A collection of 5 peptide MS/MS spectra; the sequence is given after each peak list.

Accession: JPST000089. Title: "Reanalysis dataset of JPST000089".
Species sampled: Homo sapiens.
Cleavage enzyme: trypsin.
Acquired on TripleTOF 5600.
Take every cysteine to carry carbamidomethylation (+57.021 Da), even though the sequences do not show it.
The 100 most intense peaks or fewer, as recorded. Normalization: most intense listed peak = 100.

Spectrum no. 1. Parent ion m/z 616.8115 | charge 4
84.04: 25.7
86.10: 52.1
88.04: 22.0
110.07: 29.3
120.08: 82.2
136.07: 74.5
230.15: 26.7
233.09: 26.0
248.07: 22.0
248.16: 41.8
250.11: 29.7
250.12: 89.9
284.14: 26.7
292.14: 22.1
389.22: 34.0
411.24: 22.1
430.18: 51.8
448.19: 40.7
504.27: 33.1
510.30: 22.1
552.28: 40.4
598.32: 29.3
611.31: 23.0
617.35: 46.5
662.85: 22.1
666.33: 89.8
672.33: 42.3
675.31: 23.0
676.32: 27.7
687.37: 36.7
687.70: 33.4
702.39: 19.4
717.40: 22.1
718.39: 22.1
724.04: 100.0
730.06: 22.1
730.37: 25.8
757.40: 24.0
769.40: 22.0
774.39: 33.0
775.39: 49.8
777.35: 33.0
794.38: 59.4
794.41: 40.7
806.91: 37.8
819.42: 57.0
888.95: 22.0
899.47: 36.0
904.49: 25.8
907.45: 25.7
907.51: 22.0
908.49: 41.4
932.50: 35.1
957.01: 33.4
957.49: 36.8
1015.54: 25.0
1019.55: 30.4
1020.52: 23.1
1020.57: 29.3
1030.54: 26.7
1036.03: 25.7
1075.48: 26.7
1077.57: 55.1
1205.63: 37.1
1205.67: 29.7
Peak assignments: 84.04 [imm(E-H2O)], 86.10 [imm(L/I)], 88.04 [imm(D)], 248.07 [b2], 389.22 [y3], 430.18 [b4-H2O], 448.19 [b4], 552.28 [y4], 666.33 [y5], 675.31 [b6], 774.39 [b7], 777.35 [y6-NH3], 794.38 [y6], 907.45 [y7], 1020.52 [y8], 1075.48 [b10], 1077.57 [y9], 1205.63 [y11]
Best hit: SCTVLNVEGDALGAGLLQNYVDR, secure, 99%

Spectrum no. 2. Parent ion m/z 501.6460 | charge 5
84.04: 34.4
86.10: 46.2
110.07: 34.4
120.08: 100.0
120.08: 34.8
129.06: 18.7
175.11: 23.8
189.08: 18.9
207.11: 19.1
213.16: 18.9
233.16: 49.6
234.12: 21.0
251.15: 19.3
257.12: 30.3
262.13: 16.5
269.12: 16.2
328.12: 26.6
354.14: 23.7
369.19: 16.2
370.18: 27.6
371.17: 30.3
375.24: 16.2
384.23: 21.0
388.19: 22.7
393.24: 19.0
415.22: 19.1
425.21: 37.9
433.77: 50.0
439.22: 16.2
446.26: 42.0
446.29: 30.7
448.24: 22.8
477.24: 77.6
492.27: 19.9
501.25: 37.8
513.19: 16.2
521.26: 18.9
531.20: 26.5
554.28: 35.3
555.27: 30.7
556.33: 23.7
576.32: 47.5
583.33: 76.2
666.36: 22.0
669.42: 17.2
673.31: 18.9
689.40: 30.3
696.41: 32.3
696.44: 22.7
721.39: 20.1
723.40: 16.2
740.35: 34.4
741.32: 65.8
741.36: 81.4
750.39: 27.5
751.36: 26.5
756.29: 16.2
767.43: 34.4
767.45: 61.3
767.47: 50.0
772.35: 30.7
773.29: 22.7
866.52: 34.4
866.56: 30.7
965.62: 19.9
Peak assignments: 84.04 [imm(Q-NH3)], 86.10 [imm(L/I)], 120.08 [imm(F)], 257.12 [b2], 354.14 [b3-NH3], 371.17 [b3], 375.24 [y3], 384.23 [y7²⁺], 415.22 [internal DTVV], 433.77 [y8²⁺], 446.29 [y4], 513.19 [b4-H2O], 531.20 [b4], 583.33 [y5], 696.41 [y6], 756.29 [b7-NH3], 767.45 [y7], 773.29 [b7], 866.52 [y8], 965.62 [y9]
Best hit: QQNCQGGFSSTQDTVVALHALSR, secure, 99%

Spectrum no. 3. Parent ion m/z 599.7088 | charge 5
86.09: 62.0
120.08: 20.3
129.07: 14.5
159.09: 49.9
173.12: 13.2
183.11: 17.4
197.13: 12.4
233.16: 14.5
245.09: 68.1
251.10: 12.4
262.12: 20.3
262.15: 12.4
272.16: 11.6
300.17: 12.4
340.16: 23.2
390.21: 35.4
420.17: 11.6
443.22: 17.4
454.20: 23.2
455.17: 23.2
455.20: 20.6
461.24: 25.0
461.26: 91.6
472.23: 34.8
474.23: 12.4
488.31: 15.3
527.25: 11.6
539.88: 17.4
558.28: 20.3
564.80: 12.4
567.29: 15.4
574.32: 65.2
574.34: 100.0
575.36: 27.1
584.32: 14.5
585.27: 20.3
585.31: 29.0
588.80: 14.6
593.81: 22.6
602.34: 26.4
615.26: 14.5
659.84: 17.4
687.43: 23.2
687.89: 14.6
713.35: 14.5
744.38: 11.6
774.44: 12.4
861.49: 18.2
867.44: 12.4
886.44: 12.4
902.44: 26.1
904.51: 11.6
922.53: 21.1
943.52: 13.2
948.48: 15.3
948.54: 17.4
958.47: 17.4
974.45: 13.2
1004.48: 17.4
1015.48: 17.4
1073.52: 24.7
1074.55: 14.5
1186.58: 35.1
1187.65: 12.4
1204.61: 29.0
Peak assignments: 86.09 [imm(L/I)], 120.08 [imm(F)], 262.15 [y2], 340.16 [b3-NH3], 390.21 [y3], 454.20 [b4-H2O], 455.17 [b4-NH3], 461.26 [y4], 567.29 [b5-H2O], 574.34 [y5], 585.31 [b5], 588.80 [y11²⁺], 687.43 [y6], 713.35 [b6], 774.44 [y7], 861.49 [y8], 867.44 [b8-H2O], 886.44 [y16-NH3²⁺], 948.54 [y9], 958.47 [b17-H2O²⁺], 1015.48 [b9-NH3]
Best hit: QVEDLQATFSSIHSFQDLSSSILAQSR, probable, 90%

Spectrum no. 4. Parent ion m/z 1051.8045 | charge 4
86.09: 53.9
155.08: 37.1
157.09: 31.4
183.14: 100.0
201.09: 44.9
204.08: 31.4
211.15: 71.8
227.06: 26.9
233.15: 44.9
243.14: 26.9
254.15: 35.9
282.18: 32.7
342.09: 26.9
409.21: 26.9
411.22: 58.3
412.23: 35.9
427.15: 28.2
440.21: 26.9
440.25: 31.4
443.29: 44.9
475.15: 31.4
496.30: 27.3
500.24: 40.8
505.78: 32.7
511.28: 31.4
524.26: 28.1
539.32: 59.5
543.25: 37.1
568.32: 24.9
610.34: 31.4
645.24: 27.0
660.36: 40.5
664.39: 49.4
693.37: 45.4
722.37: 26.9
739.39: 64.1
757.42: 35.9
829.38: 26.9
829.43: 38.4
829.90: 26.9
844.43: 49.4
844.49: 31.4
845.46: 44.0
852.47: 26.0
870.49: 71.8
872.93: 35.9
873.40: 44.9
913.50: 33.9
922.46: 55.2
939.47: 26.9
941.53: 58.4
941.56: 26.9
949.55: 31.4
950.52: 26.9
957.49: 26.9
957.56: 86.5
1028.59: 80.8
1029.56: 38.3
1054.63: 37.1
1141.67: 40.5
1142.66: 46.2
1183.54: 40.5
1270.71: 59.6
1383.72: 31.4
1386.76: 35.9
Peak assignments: 86.09 [imm(L/I)], 157.09 [a2], 233.15 [y2], 254.15 [a3], 443.29 [y4], 505.78 [b11-H2O²⁺], 693.37 [b14²⁺], 844.43 [b9], 872.93 [b17²⁺], 922.46 [b18²⁺], 939.47 [b10-H2O], 957.49 [b10], 1028.59 [b11], 1141.67 [b12], 1142.66 [b12 iso1], 1270.71 [b13]
Best hit: SPPGPHTAVLALEDEDDVLLVPLAEPGVWVAEAEDEPLLT, probable, 90%

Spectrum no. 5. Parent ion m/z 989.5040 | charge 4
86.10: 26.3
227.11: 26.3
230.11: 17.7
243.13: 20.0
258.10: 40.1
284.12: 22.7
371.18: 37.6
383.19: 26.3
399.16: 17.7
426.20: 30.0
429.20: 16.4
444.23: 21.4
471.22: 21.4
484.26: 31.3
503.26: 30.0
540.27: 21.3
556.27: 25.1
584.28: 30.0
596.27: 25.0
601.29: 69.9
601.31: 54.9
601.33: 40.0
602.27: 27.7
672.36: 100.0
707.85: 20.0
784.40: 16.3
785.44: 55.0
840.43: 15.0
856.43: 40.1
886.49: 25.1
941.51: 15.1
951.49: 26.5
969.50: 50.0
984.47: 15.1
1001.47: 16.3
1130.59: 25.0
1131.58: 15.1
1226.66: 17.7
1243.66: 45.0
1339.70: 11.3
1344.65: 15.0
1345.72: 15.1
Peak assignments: 86.10 [imm(L/I)], 230.11 [internal TQ], 243.13 [b2], 258.10 [internal PC], 371.18 [internal LPC], 484.26 [internal LPCL], 584.28 [y7-NH3], 601.31 [y7], 672.36 [y8], 785.44 [y9], 856.43 [b8], 886.49 [y10], 941.51 [a9], 951.49 [b9-H2O], 969.50 [b9], 984.47 [y11-NH3], 1001.47 [y11], 1130.59 [y12], 1131.58 [y12 iso1], 1226.66 [y13-NH3], 1243.66 [y13], 1339.70 [b12], 1344.65 [y14]
Best hit: IENATQAQLPCLLVAGSGGAADCLAETLEDTLAPGSGGAR, probable, 90%